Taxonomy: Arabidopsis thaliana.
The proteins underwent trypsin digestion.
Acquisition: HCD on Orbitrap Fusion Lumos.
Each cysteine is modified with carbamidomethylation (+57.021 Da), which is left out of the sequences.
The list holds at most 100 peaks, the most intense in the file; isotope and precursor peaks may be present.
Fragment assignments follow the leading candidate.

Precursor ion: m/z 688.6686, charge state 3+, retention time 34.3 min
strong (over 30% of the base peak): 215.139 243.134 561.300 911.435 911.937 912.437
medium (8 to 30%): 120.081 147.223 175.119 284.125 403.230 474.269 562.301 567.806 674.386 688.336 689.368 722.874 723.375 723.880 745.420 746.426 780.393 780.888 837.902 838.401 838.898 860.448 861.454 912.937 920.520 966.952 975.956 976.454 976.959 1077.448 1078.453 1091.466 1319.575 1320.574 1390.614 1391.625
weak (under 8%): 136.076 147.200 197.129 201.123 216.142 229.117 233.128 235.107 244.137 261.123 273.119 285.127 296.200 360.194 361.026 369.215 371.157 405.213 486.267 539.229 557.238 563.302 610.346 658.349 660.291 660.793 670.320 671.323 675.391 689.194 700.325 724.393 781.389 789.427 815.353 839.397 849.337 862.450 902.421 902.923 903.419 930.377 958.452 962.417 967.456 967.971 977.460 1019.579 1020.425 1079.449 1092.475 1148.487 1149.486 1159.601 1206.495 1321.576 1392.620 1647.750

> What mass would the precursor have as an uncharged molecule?
2062.984 Da. Working: subtract the proton mass 1.00728 from the m/z, then multiply by 3.

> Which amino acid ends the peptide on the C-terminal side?
Arginine, R.

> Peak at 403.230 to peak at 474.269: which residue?
They sit 71.039 apart, and that matches alanine (A) (residue mass 71.037).

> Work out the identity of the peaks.
y1 +R 175.12
y3 +LD 403.23
y4 +A 474.27
y5 +S 561.30
y6 +I 674.39
y7 +A 745.42
y8 +D 860.45
y11 +DAL 1159.60
y12++ +R 658.35
y13++ +E 722.87
y14++ +D 780.39
y15++ +D 837.90
y16++ +F 911.44
y17++ +E 975.96
b2 +LE 243.13
b8 1020.43
b9 +A 1091.47
b11 +LD 1319.58
b11++ 660.29
b12 +A 1390.61
y2-NH3 273.12
y16-H2O++ 902.42
y16-NH3++ 902.92
y17-H2O++ 966.95
a2 215.14
internal-IS 201.12
internal-LD 229.12
Imm-F 120.08
a2 13C 216.14
b2 13C 244.14
y5 13C 562.30
y5 13C2 563.30
b11++ 13C 660.79
y6 13C 675.39
y13++ 13C 723.38
y13++ 13C2 723.88
y7 13C 746.43
y14++ 13C 780.89
y14++ 13C2 781.39
y15++ 13C 838.40
y15++ 13C2 838.90
y15++ 13C3 839.40
y8 13C 861.45
y8 13C2 862.45
y16-NH3++ 13C 903.42
y16++ 13C 911.94
y16++ 13C2 912.44
y16++ 13C3 912.94
y17-H2O++ 13C 967.46
y17++ 13C 976.45
y17++ 13C2 976.96
y17++ 13C3 977.46
b9 13C 1092.48
b11 13C 1320.57
b11 13C2 1321.58
b12 13C 1391.63
b12 13C2 1392.62

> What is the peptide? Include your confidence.
LEFDDERDALDAISALDR
Confidence: 99%